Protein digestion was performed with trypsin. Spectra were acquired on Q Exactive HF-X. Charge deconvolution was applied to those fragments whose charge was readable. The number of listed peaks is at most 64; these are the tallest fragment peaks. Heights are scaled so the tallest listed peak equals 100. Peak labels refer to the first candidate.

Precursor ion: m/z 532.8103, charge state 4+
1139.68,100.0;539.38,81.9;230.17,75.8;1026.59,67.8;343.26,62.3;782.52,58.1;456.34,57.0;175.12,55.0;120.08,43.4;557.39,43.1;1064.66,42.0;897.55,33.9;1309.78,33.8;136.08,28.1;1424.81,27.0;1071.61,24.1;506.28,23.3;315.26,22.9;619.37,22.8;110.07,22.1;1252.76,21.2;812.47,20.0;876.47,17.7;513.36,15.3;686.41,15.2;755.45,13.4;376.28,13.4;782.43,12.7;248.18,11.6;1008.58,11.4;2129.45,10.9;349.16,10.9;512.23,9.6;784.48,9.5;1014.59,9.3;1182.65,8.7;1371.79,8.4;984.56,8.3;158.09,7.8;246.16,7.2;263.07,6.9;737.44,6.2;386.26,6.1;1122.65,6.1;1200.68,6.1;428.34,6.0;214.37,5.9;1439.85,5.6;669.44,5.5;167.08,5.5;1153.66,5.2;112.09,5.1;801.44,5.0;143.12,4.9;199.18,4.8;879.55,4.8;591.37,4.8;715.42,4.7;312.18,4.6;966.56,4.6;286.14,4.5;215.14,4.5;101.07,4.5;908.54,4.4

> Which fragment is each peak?
175.12: y1 | 312.18: y2 | 669.44: y3 | 782.52: y4 | 897.55: y5 | 1026.59: y6 | 1139.68: y7 | 1252.76: y8 | 1309.78: y9 | 1424.81: y10 | 343.26: b1 | 456.34: b2 | 557.39: b3 | 876.47: b6 | 158.09: y1-NH3 | 1008.58: y6-H2O | 1122.65: y7-NH3 | 539.38: b3-H2O | 686.41: b4-H2O | 755.45: b5-CH4SO | 801.44: b5-H2O | 812.47: b6-CH4SO | 315.26: a1 | 428.34: a2 | 215.14: LT internal | 263.07: M(ox)D internal | 286.14: DGL internal | 715.42: EDIK(tmt) internal | 110.07: Imm-H | 112.09: Imm-R-NH3 | 230.17: tag ion

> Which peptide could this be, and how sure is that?
(tmt)-ILTM(ox)DGLIEDIK(tmt)HR
How sure: 99%
Next best: none in contention